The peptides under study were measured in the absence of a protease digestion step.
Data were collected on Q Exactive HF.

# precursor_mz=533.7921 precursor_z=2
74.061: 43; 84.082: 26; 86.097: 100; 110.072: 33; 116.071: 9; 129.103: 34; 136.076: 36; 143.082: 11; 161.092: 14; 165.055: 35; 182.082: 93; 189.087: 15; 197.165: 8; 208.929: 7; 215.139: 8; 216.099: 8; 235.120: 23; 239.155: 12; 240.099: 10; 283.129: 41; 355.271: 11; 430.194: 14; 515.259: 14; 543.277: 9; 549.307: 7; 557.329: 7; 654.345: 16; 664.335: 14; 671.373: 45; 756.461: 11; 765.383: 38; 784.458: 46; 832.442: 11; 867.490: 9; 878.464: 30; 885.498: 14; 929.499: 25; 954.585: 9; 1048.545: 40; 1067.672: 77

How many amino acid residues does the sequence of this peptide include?
Peptide length = 9 residues.

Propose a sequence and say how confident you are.
KIISDNLTY (95%)

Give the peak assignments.
86.097 [immonium L/I], 182.082 [y_1], 784.458 [b_7], 671.373 [b_6], 74.061 [immonium T], 283.129 [y_2], 136.076 [immonium Y], 84.082 [immonium K-NH3], 654.345 [b_6-NH3], 885.498 [b_8], 430.194 [int ISDN], 756.461 [a_7], 355.271 [b_3], 867.490 [b_8-H2O], 215.139 [int LT], 557.329 [b_5]